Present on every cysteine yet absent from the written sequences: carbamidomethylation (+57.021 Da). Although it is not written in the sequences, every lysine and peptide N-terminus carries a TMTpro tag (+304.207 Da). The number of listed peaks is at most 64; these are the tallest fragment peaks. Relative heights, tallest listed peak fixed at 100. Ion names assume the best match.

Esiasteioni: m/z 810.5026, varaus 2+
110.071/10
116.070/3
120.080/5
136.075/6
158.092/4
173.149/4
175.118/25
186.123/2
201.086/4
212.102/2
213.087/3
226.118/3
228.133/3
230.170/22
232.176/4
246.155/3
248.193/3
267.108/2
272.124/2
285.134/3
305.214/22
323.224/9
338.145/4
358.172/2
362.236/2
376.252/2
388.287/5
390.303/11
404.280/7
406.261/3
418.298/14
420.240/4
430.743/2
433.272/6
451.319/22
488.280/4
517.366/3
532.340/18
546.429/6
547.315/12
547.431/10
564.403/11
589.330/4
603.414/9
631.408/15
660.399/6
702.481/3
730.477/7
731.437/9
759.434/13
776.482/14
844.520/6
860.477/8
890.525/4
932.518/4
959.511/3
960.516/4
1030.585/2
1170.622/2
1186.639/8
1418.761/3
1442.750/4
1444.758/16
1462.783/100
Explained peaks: 451.319 (y1) | 564.403 (y2) | 776.482 (y4) | 890.525 (y5) | 418.298 (b1) | 532.340 (b2) | 631.408 (b3) | 730.477 (b4) | 844.520 (b5) | 390.303 (a1) | 603.414 (a3) | 702.481 (a4) | 305.214 (cleaved tag)
ID: INVVNPDLK 99%
PTMs: only the fixed ones
Chemical formula: C61[13C]14H128N14[15N]4O20
Calculated mass: 1618.9903 Da
Error: +0.2 ppm
Bonds covered: 7 of 8
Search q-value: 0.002
From protein: HSPB1-associated protein 1 (Hspbap1, Q8BK58)
Position in protein: 220-228
Precursor neutral mass: 1618.991 Da
Looks chimeric with: QNLAEAVTLAER (2+, m/z 809.96): 175.118 (y1) | 488.280 (y4) | 547.315 (b2) | 589.330 (y5) | 660.399 (b3) | 731.437 (b4) | 759.434 (y7) | 860.477 (b5) | 959.511 (y9) | 1030.585 (b7) | 1186.639 (y11)

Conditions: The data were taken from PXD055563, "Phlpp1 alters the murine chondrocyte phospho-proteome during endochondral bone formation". The sample under study is from Mus musculus. Recorded for this sample: material: chondrocytes; extract: total protein (unenriched); fraction: 12. The proteins had been digested by trypsin. These spectra were measured on Orbitrap Fusion Lumos.